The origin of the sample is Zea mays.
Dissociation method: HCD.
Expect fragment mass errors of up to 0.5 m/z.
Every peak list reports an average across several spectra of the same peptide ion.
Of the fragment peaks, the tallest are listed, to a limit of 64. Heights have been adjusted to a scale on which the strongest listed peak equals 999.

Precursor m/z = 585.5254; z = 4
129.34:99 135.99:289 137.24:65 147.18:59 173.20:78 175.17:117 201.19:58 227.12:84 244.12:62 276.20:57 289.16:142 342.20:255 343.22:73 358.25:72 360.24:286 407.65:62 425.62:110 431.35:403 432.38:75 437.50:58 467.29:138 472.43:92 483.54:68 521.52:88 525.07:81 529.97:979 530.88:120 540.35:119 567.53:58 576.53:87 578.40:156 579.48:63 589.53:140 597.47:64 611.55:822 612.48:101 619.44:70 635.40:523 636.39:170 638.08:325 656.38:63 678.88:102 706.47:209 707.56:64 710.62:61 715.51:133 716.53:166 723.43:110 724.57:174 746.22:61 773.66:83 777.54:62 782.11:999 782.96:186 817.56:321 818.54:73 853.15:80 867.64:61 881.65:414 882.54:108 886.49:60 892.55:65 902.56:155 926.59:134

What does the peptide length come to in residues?
The peptide has 21 residues.

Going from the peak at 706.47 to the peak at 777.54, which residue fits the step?
Observed difference: 71.07. Matching residue: alanine (A). Residue mass: 71.04.

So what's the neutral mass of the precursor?
M = (m/z − 1.00728) × 4 = 2338.072 Da.

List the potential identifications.
1. RRPFQEEDYPEDAAGFAAGGR 0.99

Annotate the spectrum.
  175.17 y1
  289.16 y3
  342.20 y4-H2O
  360.24 y4
  431.35 y5
  432.38 y5 isotope
  472.43 b7++
  529.97 b8++
  540.35 b4-NH3
  578.40 y6
  579.48 y6 isotope
  611.55 b9++
  635.40 y7
  636.39 y7 isotope
  706.47 y8
  707.56 y8 isotope
  715.51 b11-H2O++
  724.57 b11++
  777.54 y9
  782.11 b12++
  817.56 b13++
  853.15 b14++
  881.65 b15++
  892.55 y10
  926.59 b7-NH3

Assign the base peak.
The ion observed at m/z 782.11 is b12++. It represents the first 12 residues (RRPFQEEDYPED), charge 2+.

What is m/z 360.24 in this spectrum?
The ion y4 gives the peak at m/z 360.24; it corresponds to the last 4 residues (AGGR), charge 1+.

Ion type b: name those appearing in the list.
b7, b8, b9, b11, b12, b13, b14 and b15.

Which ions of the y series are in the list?
y1, y3, y4, y5, y6, y7, y8, y9 and y10.